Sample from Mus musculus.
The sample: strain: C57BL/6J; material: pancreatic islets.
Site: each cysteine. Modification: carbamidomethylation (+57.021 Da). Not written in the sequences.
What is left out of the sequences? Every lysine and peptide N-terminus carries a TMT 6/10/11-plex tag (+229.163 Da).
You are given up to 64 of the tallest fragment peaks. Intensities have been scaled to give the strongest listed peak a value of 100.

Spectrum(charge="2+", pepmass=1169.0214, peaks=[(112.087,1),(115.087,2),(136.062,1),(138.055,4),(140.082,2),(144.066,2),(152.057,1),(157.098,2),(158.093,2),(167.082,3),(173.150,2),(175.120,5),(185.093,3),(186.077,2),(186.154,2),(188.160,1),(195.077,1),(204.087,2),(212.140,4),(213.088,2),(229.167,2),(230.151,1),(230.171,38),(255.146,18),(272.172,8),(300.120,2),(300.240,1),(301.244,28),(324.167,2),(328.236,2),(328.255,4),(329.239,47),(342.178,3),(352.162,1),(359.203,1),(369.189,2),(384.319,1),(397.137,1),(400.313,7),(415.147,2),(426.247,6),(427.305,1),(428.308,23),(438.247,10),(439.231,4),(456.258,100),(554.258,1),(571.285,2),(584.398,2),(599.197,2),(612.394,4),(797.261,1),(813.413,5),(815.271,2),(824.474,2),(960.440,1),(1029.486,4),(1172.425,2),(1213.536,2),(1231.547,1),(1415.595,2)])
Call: VVPSPDS[+79.9663]DSDTDLEDPSPR
Confidence: 85%
Alternatives: VVPSPDSDS[+79.9663]DTDLEDPSPR (15%)
Formula: C91[13C]4H151N23[15N]O42P | Calculated mass: 2336.0260 Da | Mass error: +1.0 ppm | Bonds covered: 12 of 18 | Species: Mus musculus
Peak assignments, taking the likeliest candidate:
112.09: immonium R-NH3
157.10: int. PS-CO
158.09: y1-NH3
167.08: int. PS-H2O
175.12: y1
185.09: int. PS
213.09: int. PD
230.17: cleaved tag
255.15: y2-NH3
272.17: y2
300.12: int. SPD
301.24: a1
329.24: b1
342.18: y3-NH3
359.20: y3
400.31: a2
428.31: b2
438.25: y4-H2O
439.23: y4-NH3
456.26: y4
554.26: y5-NH3
571.29: y5
584.40: a4
612.39: b4
813.41: y7
824.47: b6
1029.49: y9
1213.54: y11-H2O
1231.55: y11
1415.60: y13-H3PO4